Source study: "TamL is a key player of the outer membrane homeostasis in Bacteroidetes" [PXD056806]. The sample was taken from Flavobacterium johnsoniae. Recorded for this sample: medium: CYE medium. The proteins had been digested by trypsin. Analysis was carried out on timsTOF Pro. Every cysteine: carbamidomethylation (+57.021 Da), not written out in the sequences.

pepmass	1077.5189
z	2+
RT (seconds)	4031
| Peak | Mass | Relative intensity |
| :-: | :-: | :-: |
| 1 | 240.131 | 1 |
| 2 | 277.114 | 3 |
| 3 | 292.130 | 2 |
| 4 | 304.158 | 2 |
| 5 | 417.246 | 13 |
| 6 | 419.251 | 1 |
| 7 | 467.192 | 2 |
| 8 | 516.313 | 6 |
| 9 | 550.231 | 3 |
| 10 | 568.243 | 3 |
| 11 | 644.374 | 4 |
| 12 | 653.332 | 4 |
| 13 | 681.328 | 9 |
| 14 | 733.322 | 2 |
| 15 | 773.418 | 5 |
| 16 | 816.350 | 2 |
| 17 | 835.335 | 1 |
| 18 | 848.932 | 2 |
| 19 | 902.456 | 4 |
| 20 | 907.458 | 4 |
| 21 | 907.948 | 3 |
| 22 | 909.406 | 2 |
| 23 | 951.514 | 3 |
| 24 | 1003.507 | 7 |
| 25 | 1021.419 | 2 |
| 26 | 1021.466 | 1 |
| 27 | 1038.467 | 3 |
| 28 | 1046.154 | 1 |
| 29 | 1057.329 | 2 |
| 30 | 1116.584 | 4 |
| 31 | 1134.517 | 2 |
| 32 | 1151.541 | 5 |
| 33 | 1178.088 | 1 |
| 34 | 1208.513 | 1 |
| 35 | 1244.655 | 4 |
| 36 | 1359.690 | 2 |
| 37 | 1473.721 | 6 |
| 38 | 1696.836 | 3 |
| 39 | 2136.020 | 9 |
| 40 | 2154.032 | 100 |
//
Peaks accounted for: 304.16 y2+ | 417.25 y3+ | 516.31 y4+ | 644.37 y5+ | 773.42 y6+ | 902.46 y7+ | 1003.51 y8+ | 1116.58 y9+ | 1244.66 y10+ | 1359.69 y11+ | 1473.72 y12+ | 277.11 b2+ | 568.24 b4+ | 681.33 b5+ | 1038.47 b8+ | 1151.54 b9+ | 1696.84 y14-H2O+ | 848.93 y14-H2O++ | 550.23 b4-H2O+ | 1021.42 b8-NH3+ | 1134.52 b9-NH3+ | 653.33 a5+ | 2154.03 p+
Likeliest peptide: EFYQINDQLTEEQVIER
How sure: very strong
Formula: C94H144N24O34 | Monoisotopic mass: 2153.0277 Da | Precursor error: -2.1 ppm | Intensity explained: 84% | Bond coverage: 13 of 16 | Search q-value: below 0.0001 | Precursor neutral mass: 2153.023 Da